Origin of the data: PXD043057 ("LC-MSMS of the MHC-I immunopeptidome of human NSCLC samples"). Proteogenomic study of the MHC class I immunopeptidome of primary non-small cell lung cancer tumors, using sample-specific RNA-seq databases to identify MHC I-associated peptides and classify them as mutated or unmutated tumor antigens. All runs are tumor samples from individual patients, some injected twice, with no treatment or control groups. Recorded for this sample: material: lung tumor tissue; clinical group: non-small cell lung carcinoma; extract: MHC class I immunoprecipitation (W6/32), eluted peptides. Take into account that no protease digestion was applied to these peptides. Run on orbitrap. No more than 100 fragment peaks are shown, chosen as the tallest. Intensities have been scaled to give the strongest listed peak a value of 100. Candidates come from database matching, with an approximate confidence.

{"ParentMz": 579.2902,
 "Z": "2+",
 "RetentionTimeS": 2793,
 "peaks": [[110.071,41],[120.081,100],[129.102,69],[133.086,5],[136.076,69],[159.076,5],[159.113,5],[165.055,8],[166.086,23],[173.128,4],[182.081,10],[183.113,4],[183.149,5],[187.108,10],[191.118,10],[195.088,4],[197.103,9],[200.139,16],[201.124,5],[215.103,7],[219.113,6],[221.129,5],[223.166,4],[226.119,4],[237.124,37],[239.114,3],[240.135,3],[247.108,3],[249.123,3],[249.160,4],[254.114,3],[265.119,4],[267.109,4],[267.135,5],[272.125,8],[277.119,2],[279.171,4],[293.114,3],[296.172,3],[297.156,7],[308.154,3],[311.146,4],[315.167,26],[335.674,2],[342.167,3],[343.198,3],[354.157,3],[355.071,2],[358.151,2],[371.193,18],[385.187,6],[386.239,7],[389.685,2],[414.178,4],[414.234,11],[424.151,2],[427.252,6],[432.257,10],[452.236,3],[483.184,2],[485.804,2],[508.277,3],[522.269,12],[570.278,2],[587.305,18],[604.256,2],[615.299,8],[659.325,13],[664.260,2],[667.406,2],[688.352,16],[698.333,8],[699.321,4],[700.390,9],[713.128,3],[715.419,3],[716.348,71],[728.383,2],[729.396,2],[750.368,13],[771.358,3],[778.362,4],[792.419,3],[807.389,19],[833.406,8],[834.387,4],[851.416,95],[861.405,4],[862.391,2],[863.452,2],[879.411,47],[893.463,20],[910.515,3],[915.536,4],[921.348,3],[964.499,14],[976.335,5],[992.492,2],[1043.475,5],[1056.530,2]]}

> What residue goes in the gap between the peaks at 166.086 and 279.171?
For a gap of 113.085, the match is leucine or isoleucine (L/I), with residue mass 113.084.

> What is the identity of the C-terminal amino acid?
That is phenylalanine (F).

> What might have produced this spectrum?
TYTRHGYIF
Match confidence: 0.99

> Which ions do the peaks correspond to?
y1 (166.086); y2 (279.171); y6 (792.419); y7 (893.463); y8 (1056.530); b2 (265.119); b4 (522.269); b5 (659.325); b6 (716.348); b7 (879.411); b8 (992.492); b2-H2O (247.108); b6-H2O (698.333); b6-NH3 (699.321); b7-H2O (861.405); b7-NH3 (862.391); a2 (237.124); a6 (688.352); a7 (851.416); a8 (964.499); int(HG) (195.088); int(HGY) (358.151); int(TRHG) (452.236); immonium H (110.071); immonium F (120.081); immonium Y (136.076)

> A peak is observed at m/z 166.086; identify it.
For m/z 166.086, the assignment is y1: the last residue (F), charge 1+.

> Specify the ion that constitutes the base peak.
The ion at m/z 120.081 is immonium F, corresponding to the immonium ion of phenylalanine.